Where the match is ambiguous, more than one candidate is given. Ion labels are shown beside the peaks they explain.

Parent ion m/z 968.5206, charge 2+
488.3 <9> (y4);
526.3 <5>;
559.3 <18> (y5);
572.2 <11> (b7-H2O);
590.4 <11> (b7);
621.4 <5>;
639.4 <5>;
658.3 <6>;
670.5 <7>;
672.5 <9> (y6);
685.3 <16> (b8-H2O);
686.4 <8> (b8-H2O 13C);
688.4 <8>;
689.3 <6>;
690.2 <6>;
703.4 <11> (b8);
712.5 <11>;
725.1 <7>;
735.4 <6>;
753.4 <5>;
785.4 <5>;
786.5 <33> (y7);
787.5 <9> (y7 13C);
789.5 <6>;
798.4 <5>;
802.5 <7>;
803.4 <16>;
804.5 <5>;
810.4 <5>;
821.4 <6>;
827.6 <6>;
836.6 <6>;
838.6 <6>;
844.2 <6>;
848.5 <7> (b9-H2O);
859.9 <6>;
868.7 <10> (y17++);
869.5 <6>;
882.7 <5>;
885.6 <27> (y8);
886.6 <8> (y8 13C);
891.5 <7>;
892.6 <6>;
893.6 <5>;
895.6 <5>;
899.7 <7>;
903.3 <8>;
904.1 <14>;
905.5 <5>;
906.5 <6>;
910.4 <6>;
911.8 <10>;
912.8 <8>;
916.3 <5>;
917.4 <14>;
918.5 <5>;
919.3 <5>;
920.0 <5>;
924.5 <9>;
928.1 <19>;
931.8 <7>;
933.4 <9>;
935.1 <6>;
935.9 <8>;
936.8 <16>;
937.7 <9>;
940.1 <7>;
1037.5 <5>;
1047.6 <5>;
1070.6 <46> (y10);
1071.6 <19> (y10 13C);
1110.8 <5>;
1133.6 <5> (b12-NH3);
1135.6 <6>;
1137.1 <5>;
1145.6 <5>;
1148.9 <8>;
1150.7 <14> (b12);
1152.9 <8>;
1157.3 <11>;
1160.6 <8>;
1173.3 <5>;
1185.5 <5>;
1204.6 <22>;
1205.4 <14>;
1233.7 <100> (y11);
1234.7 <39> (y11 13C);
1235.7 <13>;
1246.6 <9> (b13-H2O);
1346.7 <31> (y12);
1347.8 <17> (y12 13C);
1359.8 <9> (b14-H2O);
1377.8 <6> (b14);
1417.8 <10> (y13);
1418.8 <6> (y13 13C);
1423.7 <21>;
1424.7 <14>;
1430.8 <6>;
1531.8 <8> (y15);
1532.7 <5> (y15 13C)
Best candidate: ISGM[+15.9949]GGAIYNAVNIAEIVK (prob. 99%)
Modifications: oxidation on M4; Chemical formula: C85H142N22O27S; Monoisotopic mass: 1935.0135 Da; Precursor error: +6.8 ppm; Matched intensity: 48%; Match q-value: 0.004; Residues whose order the peaks leave open: I1-S2, G3-M4, N10-A11, E16-K19

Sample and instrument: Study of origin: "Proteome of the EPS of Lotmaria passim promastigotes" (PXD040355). The study characterises the protein composition of extracellular polymeric substances (EPS) with extracellular vesicles secreted by promastigotes of the honeybee trypanosomatid parasite Lotmaria passim. EPS from late-log cultures was collected by ultracentrifugation and profiled by LC-MS/MS, and the protein list was compared with published vesicle proteomes of other trypanosomatids. Conditions of this sample: organism: Lotmaria passim; material: extracellular polymeric substances with extracellular vesicles from promastigotes; time: late-log phase; extract: 100,000 x g ultracentrifugation pellet, in-gel trypsin digest. Digestion was done with trypsin. These are CID spectra acquired on LTQ Orbitrap Velos. Expect fragment mass errors of up to 0.5 m/z.